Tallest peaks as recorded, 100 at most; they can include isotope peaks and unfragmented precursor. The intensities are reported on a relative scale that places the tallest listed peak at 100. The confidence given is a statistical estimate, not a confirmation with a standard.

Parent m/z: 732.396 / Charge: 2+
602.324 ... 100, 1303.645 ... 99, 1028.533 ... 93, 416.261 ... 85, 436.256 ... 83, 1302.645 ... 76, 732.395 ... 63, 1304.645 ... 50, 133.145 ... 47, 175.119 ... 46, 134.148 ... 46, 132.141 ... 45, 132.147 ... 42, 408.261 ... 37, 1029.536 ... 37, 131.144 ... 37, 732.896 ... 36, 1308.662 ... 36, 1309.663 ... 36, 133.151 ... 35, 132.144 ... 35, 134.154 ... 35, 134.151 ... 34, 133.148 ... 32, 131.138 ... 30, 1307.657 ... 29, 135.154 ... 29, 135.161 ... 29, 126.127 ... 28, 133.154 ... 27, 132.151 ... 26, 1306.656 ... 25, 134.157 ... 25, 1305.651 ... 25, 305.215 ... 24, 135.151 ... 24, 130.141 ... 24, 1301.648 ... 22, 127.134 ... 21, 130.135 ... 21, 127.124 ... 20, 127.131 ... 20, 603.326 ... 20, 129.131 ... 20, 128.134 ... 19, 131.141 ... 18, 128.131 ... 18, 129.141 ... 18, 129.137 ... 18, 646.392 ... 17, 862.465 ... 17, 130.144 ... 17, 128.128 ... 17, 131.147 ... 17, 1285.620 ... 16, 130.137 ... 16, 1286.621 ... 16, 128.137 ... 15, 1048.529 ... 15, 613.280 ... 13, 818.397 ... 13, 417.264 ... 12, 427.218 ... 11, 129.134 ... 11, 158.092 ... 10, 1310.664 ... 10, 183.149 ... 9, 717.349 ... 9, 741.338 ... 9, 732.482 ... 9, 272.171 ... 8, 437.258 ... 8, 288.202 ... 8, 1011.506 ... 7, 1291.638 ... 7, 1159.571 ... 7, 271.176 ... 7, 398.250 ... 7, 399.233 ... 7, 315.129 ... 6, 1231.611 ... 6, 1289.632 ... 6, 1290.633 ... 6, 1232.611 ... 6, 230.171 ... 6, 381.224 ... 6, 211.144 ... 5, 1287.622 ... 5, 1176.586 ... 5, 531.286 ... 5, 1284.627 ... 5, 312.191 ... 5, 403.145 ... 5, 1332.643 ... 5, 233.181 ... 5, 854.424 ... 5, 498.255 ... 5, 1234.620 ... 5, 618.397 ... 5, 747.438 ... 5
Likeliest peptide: [+304.2071]-MPITDADQIR (0.99)
Modifications: a TMTpro tag on the N-terminus
Theoretical neutral mass: 1462.7775 Da
Cleavages seen: 8 of 9
Protein: DDB1- and CUL4-associated factor 1 (DCAF1, Q9Y4B6)
Position in protein: 746-755
Protein's organism: Homo sapiens
Neutral mass: 1462.777 Da
Marked peaks:
- 602.324: y5
- 1028.533: y9
- 416.261: y3
- 436.256: b1
- 732.395: precursor++
- 133.145: reporter ion
- 175.119: y1
- 134.148: reporter ion
- 132.141: reporter ion
- 132.147: reporter ion
- 408.261: a1
- 1029.536: y9 M+1
- 131.144: reporter ion
- 732.896: precursor++ M+1
- 133.151: reporter ion
- 132.144: reporter ion
- 134.154: reporter ion
- 134.151: reporter ion
- 133.148: reporter ion
- 131.138: reporter ion
- 135.154: reporter ion
- 135.161: reporter ion
- 126.127: reporter ion
- 133.154: reporter ion
- 132.151: reporter ion
- 134.157: reporter ion
- 305.215: cleaved tag
- 135.151: reporter ion
- 130.141: reporter ion
- 127.134: reporter ion
- 130.135: reporter ion
- 127.124: reporter ion
- 127.131: reporter ion
- 603.326: y5 M+1
- 129.131: reporter ion
- 128.134: reporter ion
- 131.141: reporter ion
- 128.131: reporter ion
- 129.141: reporter ion
- 129.137: reporter ion
- 646.392: b3
- 862.465: b5
- 130.144: reporter ion
- 128.128: reporter ion
- 131.147: reporter ion
- 130.137: reporter ion
- 128.137: reporter ion
- 1048.529: b7
- 613.280: internal PITDAD
- 818.397: y7
- 417.264: y3 M+1
- 427.218: internal PITD
- 129.134: reporter ion
- 158.092: y1-NH3
- 183.149: internal PI-CO
- 717.349: y6
- 437.258: b1 M+1
- 288.202: y2
- 1011.506: y9-NH3
- 271.176: y2-NH3
- 398.250: y3-H2O
- 399.233: y3-NH3
- 315.129: internal ADQ
- 211.144: internal PI
- 1176.586: b8
- 531.286: y4
- 312.191: internal PIT
- 403.145: internal TDAD
- 498.255: internal PITDA
- 618.397: a3
- 747.438: b4

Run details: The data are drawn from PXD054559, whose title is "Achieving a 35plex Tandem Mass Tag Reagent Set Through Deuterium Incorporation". Taxon: Homo sapiens. Conditions of this sample: material: cells. The peptides come from proteins digested with trypsin. Frag. method: HCD.